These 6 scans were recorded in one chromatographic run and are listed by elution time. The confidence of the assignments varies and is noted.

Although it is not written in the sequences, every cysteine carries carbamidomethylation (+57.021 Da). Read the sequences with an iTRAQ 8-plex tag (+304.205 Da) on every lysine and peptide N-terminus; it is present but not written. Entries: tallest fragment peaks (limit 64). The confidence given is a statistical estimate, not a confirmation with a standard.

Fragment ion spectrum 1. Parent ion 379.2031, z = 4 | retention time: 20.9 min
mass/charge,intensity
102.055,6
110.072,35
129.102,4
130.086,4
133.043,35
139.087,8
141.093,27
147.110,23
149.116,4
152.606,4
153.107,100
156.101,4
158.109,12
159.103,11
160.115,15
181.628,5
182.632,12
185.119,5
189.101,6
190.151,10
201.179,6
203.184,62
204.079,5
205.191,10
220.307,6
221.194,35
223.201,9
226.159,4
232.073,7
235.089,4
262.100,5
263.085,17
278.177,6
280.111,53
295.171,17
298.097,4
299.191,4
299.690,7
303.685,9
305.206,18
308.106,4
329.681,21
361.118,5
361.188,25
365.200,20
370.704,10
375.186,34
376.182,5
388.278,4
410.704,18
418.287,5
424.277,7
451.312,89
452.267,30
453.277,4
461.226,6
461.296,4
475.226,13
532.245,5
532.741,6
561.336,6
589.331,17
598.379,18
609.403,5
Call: FHCAENK
ID confidence: high
Species: Penaeus vannamei | Peptide ends: one end was not made by the enzyme
Assigned peaks: y1 451.312, y1++ 226.159, b2 589.331, b2++ 295.171, b3++ 375.186, b4++ 410.704, b5++ 475.226, b6++ 532.245, a1 424.277, a2 561.336, E immonium 102.055, H immonium 110.072, C(cam) immonium 133.043, b6++ isotope 532.741

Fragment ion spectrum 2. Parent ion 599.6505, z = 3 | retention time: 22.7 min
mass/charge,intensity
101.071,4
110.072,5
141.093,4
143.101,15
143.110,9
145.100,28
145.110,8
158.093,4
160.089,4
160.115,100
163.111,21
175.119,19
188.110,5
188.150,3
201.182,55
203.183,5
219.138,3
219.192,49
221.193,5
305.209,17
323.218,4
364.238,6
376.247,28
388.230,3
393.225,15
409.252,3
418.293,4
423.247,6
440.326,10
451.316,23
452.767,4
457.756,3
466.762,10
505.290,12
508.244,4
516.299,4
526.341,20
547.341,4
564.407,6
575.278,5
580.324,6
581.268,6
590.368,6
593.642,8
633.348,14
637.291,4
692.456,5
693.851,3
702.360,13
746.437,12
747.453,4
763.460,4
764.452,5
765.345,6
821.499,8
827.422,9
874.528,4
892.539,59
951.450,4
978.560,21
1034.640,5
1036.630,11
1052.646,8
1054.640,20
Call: RQQQSVQEDFAR as its M+1 isotope
ID confidence: high
Assigned peaks: y1 175.119, y3 393.225, y4 508.244, y5 637.291, y6 765.345, y8 951.450, b4++ 423.247, b5++ 466.762, b6++ 516.299, b7++ 580.324, b9++ 702.360, y1-NH3 158.093, b5-H2O++ 457.756, b9-NH3++ 693.851, parent-NH3+++ 593.642, Q immonium 101.071, whole tag 305.209

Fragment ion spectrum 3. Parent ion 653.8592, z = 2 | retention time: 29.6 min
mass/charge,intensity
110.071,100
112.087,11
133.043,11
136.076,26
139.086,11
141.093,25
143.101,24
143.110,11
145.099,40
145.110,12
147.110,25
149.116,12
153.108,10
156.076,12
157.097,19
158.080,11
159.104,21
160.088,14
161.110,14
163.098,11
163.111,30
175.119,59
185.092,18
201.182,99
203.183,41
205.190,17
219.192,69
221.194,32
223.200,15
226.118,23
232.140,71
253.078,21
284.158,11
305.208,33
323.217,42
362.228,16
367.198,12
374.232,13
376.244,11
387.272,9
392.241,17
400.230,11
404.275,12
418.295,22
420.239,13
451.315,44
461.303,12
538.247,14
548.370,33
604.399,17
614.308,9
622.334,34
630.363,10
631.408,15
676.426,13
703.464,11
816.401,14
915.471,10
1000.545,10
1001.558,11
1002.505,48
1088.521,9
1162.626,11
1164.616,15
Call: SVLVCPDGR
ID confidence: moderate
Assigned peaks: y1 175.119, y2 232.140, y7 816.401, y8 915.471, b1 392.241, b3 604.399, b4 703.464, R-NH3 immonium 112.087, C(cam) immonium 133.043

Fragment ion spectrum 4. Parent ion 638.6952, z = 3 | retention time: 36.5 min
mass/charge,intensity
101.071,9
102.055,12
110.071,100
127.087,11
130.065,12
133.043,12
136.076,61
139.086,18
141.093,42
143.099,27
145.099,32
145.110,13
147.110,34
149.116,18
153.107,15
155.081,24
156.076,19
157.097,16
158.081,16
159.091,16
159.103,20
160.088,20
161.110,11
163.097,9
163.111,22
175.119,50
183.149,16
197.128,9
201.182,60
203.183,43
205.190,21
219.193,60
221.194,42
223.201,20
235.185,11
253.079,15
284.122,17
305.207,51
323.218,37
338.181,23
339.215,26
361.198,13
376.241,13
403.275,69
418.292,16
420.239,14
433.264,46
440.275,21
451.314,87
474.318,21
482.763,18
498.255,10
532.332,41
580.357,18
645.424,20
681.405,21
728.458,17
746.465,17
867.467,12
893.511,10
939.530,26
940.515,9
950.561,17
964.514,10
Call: QVITFGPGETEK
ID confidence: very high
Species: Penaeus vannamei | Peptide ends: one end was not made by the enzyme
Assigned peaks: y1 451.314, y2 580.357, y3 681.405, y5 867.467, y6 964.514, y6++ 482.763, b1 433.264, b2 532.332, b3 645.424, b4 746.465, b6 950.561, b4-H2O 728.458, Q immonium 101.071, E immonium 102.055

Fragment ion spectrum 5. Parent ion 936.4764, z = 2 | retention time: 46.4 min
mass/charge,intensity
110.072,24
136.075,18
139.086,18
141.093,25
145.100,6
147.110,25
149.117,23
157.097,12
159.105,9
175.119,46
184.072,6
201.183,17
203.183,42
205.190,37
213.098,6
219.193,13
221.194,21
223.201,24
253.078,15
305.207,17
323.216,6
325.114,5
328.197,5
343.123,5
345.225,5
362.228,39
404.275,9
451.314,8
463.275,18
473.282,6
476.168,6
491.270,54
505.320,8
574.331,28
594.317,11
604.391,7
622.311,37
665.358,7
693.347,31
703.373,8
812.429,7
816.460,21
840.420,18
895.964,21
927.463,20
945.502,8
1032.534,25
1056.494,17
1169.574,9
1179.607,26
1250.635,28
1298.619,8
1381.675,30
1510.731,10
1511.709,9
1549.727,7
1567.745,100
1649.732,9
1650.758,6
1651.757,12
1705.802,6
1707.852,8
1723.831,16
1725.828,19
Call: GEMAFSELETQAVR
ID confidence: very high
Species: Penaeus vannamei | Peptide ends: one end was not made by the enzyme
Assigned peaks: y1 175.119, y3 345.225, y4 473.282, y5 574.331, y6 703.373, y7 816.460, y8 945.502, y9 1032.534, y10 1179.607, y11 1250.635, y12 1381.675, y13 1510.731, b1 362.228, b2 491.270, b3 622.311, b4 693.347, b5 840.420, b6 927.463, b7 1056.494, b8 1169.574, b9 1298.619, y3-NH3 328.197, a2 463.275, a3 594.317, a4 665.358, a5 812.429

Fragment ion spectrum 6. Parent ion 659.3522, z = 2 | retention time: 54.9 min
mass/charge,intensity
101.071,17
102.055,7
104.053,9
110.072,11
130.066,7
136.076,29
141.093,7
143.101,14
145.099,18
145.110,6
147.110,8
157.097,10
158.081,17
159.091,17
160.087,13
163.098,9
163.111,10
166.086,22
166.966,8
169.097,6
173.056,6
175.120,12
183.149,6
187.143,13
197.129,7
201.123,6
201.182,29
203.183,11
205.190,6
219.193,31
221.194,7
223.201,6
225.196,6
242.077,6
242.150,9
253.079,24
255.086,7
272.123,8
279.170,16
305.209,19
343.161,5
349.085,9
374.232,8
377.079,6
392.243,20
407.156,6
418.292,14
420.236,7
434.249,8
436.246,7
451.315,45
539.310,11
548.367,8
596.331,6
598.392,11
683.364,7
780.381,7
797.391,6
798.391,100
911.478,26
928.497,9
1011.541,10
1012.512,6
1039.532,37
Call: SFGSDLQIF
ID confidence: very high
Species: Penaeus vannamei | Peptide ends: one end was not made by the enzyme
Assigned peaks: y1 166.086, y2 279.170, b1 392.243, b2 539.310, b3 596.331, b4 683.364, b5 798.391, b6 911.478, b7 1039.532, b5-H2O 780.381, a7 1011.541, internal FGSD 407.156, Q immonium 101.071, whole tag 305.209

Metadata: organism=Penaeus vannamei. Peptides were generated by digestion with trypsin. Instrument for these spectra: Q Exactive HF.